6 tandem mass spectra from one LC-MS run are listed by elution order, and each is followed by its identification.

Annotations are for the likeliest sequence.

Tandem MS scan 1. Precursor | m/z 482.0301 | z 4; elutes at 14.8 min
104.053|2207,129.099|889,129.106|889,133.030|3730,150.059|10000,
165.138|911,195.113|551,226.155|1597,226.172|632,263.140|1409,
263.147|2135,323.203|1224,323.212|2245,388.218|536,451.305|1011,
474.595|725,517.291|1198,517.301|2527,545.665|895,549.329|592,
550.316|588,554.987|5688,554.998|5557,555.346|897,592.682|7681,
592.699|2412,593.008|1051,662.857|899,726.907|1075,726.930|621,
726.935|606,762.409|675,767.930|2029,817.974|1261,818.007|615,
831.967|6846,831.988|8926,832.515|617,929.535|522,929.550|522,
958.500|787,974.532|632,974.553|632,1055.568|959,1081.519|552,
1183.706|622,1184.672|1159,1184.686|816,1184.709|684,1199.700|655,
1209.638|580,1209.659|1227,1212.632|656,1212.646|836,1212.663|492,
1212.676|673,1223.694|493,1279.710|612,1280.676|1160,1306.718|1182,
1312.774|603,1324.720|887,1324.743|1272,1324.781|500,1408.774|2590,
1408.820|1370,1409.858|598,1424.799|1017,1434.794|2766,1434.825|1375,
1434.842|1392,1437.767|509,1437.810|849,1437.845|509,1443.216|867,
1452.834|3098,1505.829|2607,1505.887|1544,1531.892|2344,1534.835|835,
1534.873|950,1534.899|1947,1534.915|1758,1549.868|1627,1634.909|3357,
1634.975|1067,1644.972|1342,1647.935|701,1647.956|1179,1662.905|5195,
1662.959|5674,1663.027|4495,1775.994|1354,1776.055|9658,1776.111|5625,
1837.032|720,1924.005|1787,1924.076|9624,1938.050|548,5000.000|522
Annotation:
- y1, 150.059
- y2, 263.140
- b2, 226.155
- b3, 323.212
- b4, 451.305
- b13, 1452.834
- b13²⁺, 726.907
- b14, 1549.868
- b14³⁺, 517.291
- b15, 1662.959
- b15²⁺, 831.988
- b15³⁺, 554.987
- b16, 1776.055
- b16³⁺, 592.682
- b13-H2O, 1434.794
- b14-H2O, 1531.892
- b15-H2O, 1644.972
- a15, 1634.975
- immonium M, 104.053
- b16³⁺ iso1, 593.008
Proposed sequence: KPPKPVSKMRMATPLLM
ID confidence: 0.90
Molecular formula: C86H153N23O20S3
Intensity explained: 38%
Cleavages seen: 7 of 16
Order not fixed by the main ion series: K1-P2, P5-T13

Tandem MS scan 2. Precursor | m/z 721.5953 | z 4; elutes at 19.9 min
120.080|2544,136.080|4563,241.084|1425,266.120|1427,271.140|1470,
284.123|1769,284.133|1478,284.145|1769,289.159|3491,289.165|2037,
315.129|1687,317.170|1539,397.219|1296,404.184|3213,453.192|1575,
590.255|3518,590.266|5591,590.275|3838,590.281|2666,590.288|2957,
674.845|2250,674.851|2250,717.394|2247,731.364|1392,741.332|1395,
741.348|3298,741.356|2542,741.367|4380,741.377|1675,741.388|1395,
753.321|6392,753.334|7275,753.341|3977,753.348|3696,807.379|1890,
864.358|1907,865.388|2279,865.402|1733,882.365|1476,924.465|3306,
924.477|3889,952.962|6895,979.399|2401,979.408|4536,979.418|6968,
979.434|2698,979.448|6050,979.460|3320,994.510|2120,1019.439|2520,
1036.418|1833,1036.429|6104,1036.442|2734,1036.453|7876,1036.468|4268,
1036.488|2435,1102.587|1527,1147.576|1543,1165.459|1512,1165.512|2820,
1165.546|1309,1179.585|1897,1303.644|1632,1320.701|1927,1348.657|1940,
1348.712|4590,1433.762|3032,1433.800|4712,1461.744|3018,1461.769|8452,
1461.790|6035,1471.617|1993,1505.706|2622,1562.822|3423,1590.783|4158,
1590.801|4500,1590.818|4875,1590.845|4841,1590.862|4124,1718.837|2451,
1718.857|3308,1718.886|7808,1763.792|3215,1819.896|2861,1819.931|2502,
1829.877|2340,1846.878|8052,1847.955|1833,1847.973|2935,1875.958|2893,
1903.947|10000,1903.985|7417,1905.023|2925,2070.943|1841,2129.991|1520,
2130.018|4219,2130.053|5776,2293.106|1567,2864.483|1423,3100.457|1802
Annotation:
- y2, 289.159
- y3, 404.184
- y4, 590.266
- y5, 753.334
- y6, 882.365
- y7, 979.434
- y8, 1036.453
- y9, 1165.512
- b7, 741.356
- b9, 994.510
- b12, 1348.657
- b12²⁺, 674.845
- b13, 1461.769
- b13²⁺, 731.364
- b14, 1590.801
- b15, 1718.857
- b16, 1847.955
- b16²⁺, 924.465
- b17²⁺, 952.962
- b20²⁺, 1147.576
- y6-H2O, 864.358
- y8-NH3, 1019.439
- b16-H2O, 1829.877
- a12, 1320.701
- a13, 1433.762
- a14, 1562.822
- a16, 1819.931
- int. EGP, 284.123
- int. QEG, 315.129
- int. PWI, 397.219
Proposed sequence: AASPREEPRAPWIEQEGPEYWDRN
ID confidence: 0.99
Molecular formula: C127H183N37O41
Intensity explained: 30%
Cleavages seen: 13 of 23
Order not fixed by the main ion series: A1-E7, P8-R9, A10-W12, R23-N24

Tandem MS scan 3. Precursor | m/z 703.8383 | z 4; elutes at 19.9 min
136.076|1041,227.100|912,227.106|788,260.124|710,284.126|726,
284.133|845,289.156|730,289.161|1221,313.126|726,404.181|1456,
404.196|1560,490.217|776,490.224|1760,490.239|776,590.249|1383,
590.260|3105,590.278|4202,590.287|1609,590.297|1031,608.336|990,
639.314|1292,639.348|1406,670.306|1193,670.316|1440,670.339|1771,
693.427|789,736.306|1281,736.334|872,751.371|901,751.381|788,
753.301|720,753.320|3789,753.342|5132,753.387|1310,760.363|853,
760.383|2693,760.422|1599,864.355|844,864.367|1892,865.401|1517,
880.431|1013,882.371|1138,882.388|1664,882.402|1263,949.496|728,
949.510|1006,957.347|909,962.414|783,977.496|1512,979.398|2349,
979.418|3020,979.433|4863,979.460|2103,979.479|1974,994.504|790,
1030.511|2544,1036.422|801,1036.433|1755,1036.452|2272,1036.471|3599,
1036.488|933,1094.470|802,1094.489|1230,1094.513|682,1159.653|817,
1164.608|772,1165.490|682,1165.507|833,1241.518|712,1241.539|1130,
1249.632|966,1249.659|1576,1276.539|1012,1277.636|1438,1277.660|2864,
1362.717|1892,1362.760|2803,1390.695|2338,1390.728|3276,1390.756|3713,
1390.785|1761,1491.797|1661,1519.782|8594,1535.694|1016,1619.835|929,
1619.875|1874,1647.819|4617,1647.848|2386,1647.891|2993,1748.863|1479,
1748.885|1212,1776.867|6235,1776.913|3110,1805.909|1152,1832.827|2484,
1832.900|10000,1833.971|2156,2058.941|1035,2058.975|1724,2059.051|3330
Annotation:
- y2, 289.161
- y3, 404.196
- y4, 590.260
- y5, 753.342
- y6, 882.371
- y7, 979.433
- y7²⁺, 490.217
- y8, 1036.452
- y9, 1165.490
- y12, 1535.694
- b6, 670.316
- b9, 994.504
- b11, 1277.636
- b11²⁺, 639.314
- b12, 1390.728
- b13, 1519.782
- b13²⁺, 760.383
- b14, 1647.819
- b15, 1776.867
- b18²⁺, 1030.511
- y5-NH3, 736.306
- y6-H2O, 864.367
- y7-NH3, 962.414
- y10-NH3, 1276.539
- b9-NH3, 977.496
- b13-H2O²⁺, 751.381
- b15-NH3²⁺, 880.431
- a11, 1249.632
- a12, 1362.717
- a14, 1619.835
- a15, 1748.863
- int. EGP, 284.126
- int. PRAPW, 608.336
- immonium Y, 136.076
Proposed sequence: ASPREEPRAPWIEQEGPEYWDRN
ID confidence: 0.99
Molecular formula: C124H178N36O40
Intensity explained: 38%
Cleavages seen: 13 of 22
Order not fixed by the main ion series: A1-E6, P7-A9, P10-W11, R22-N23

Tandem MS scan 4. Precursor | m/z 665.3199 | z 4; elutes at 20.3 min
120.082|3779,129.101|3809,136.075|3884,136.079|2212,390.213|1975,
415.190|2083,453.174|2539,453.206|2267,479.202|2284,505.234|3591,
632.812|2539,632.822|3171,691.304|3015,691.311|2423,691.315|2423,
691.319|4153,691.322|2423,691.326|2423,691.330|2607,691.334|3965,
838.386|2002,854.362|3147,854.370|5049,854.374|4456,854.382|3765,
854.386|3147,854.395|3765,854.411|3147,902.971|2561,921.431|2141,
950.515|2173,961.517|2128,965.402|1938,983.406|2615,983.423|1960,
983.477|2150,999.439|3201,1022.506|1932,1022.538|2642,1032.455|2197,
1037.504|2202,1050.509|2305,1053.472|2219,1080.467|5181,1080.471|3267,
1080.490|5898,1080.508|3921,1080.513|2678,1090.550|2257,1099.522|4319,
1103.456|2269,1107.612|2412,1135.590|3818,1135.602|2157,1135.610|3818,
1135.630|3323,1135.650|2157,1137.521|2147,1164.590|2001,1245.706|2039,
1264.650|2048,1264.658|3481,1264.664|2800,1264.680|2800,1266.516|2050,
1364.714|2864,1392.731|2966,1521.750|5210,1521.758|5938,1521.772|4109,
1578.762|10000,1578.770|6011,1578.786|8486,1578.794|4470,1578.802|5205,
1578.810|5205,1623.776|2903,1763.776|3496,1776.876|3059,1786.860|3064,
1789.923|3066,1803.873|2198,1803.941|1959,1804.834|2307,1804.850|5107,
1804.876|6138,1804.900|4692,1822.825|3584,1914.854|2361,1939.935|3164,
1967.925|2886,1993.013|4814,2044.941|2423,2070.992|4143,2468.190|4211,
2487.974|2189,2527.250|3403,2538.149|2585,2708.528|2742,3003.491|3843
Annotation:
- y3, 390.213
- y4, 505.234
- y5, 691.315
- y6, 854.382
- y7, 983.423
- y8, 1080.471
- y9, 1137.521
- y10, 1266.516
- y14, 1822.825
- b3, 415.190
- b8, 1022.506
- b9, 1135.602
- b10, 1264.650
- b10²⁺, 632.822
- b11, 1392.731
- b12, 1521.750
- b13, 1578.762
- b14²⁺, 838.386
- b15, 1804.850
- b16, 1967.925
- y7-H2O, 965.402
- y14-H2O, 1804.834
- b15-H2O, 1786.860
- a9, 1107.612
- a11, 1364.714
- a15, 1776.876
- a16, 1939.935
- immonium Y, 136.075
Proposed sequence: REEPRAPWIEQEGPEYWDRNT
ID confidence: 0.99
Molecular formula: C117H168N34O38
Intensity explained: 27%
Cleavages seen: 13 of 20
Order not fixed by the main ion series: R1-E3, P4-P7, R19-T21

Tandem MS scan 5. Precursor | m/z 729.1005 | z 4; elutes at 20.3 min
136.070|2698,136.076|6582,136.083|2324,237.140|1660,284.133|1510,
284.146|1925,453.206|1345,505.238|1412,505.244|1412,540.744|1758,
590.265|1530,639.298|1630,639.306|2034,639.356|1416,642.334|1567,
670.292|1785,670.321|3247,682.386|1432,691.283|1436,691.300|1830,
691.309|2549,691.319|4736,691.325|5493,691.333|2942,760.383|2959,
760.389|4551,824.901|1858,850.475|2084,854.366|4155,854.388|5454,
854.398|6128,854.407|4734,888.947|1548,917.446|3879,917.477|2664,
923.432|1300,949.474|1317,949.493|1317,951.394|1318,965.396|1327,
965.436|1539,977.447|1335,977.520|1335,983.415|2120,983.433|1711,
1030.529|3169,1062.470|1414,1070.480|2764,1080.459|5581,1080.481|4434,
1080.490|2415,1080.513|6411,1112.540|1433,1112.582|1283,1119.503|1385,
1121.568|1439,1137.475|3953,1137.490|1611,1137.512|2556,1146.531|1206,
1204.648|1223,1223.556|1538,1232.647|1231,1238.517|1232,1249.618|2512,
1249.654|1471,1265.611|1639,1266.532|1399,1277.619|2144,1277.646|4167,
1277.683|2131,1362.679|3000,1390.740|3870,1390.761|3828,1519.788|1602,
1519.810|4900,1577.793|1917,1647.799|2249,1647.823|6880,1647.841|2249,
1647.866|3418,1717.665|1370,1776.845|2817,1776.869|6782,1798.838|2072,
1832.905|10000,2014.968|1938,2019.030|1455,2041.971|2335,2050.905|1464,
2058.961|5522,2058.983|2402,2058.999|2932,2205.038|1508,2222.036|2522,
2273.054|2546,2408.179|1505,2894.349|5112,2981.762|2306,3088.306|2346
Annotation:
- y4, 505.238
- y5, 691.319
- y6, 854.388
- y7, 983.415
- y8, 1080.481
- y8²⁺, 540.744
- y9, 1137.490
- y10, 1266.532
- b6, 670.321
- b11, 1277.646
- b11²⁺, 639.306
- b12, 1390.740
- b13, 1519.788
- b13²⁺, 760.389
- b14, 1647.823
- b15, 1776.869
- b15²⁺, 888.947
- b16²⁺, 917.446
- b18²⁺, 1030.529
- y7-H2O, 965.396
- y8-H2O, 1062.470
- y9-H2O, 1119.503
- b18-H2O, 2041.971
- b19-H2O, 2205.038
- a11, 1249.654
- int. PEYWD, 691.283
- immonium Y, 136.076
Proposed sequence: ASPREEPRAPWIEQEGPEYWDRNT
ID confidence: 0.90
Molecular formula: C128H185N37O42
Intensity explained: 31%
Cleavages seen: 11 of 23
Order not fixed by the main ion series: A1-E6, P7-W11, D21-T24

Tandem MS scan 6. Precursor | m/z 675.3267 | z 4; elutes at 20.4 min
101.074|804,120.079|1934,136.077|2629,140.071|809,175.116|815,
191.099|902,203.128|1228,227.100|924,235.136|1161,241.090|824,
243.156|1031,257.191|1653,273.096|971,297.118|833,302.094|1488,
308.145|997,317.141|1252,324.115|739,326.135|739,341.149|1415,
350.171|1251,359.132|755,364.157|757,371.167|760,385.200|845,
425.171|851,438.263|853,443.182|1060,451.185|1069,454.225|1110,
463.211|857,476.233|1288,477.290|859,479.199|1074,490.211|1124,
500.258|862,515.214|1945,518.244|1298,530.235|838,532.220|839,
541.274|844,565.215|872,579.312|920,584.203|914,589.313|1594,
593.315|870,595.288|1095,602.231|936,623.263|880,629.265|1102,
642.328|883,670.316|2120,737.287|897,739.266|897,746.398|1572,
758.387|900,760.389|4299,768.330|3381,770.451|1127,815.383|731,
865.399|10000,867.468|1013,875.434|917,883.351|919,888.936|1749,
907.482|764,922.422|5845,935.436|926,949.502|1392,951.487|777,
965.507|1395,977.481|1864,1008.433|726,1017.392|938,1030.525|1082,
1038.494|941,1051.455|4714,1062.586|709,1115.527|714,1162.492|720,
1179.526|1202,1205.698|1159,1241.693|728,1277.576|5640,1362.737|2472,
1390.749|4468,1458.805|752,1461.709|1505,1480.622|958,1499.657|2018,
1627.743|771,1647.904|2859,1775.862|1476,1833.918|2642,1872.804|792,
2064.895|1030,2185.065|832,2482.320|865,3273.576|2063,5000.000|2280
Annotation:
- y1, 175.116
- y3, 476.233
- y5, 768.330
- y6, 865.399
- y7, 922.422
- y8, 1051.455
- y9, 1179.526
- y14, 1775.862
- b5, 541.274
- b6, 670.316
- b12, 1390.749
- b13²⁺, 760.389
- b14, 1647.904
- b15²⁺, 888.936
- b16, 1833.918
- b18²⁺, 1030.525
- y9-NH3, 1162.492
- b9-NH3, 977.481
- b14-H2O²⁺, 815.383
- a6, 642.328
- a12, 1362.737
- int. EYW, 479.199
- immonium Q, 101.074
- immonium Y, 136.077
Proposed sequence: ASPREEPRAPWIEQEGPEYWDR
ID confidence: 0.99
Molecular formula: C120H172N34O38
Intensity explained: 41%
Cleavages seen: 12 of 21
Order not fixed by the main ion series: A1-E5, P7-R8, A9-I12, W20-D21

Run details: Origin (species): Homo sapiens. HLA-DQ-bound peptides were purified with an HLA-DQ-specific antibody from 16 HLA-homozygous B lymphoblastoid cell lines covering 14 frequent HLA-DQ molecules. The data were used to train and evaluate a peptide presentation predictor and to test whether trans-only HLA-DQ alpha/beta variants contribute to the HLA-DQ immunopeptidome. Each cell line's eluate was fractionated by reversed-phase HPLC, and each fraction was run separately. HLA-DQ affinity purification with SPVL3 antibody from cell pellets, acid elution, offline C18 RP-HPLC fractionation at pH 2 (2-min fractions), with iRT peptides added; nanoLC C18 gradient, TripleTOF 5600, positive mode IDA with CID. Experimental condition: run type: fraction series; strain: IHW09023; material: HLA-homozygous B lymphoblastoid cells; medium: RPMI with 15% fetal bovine serum and sodium pyruvate; extract: HLA-DQ-bound peptides (SPVL3 antibody affinity eluate); fraction: RP-HPLC fraction 22. No protease was added before measurement. MS used: TripleTOF 5600.